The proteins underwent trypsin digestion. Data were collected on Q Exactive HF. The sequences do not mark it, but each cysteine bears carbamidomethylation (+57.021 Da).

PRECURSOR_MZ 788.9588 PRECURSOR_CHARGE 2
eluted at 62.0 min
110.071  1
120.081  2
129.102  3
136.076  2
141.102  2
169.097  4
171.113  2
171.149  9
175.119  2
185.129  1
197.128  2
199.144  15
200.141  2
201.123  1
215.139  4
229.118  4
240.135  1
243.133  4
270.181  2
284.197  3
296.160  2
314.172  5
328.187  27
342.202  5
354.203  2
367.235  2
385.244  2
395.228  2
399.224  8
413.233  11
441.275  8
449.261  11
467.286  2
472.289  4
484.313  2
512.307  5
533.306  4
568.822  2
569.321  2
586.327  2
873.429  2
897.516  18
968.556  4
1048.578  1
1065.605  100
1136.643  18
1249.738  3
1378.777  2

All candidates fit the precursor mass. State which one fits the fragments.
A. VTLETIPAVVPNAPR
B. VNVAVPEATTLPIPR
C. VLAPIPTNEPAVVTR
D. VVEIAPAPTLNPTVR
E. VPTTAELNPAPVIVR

D: VVEIAPAPTLNPTVR. b and y ions that find a matching peak: 2 for A, 1 for B, 2 for C, 16 for D and 3 for E.

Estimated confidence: secure
Ions assigned:
mz,ion
1065.605,y10
328.187,b3
897.516,y8
1136.643,y11
199.144,b2
449.261,y8^2
171.149,a2
441.275,b4
342.202,internal VEI
314.172,internal EIA
512.307,b5
229.118,internal VE
472.289,y4
968.556,y9
243.133,internal EI
169.097,internal AP
533.306,y10^2
215.139,internal TL
1249.738,y12
586.327,y5
175.119,y1
569.321,y11^2 M+1
141.102,internal AP-CO
1378.777,y13
484.313,a5
568.822,y11^2
197.128,internal TL-H2O
296.160,internal EIA-H2O
185.129,internal IA
1048.578,y10-NH3
240.135,internal APA
201.123,internal TV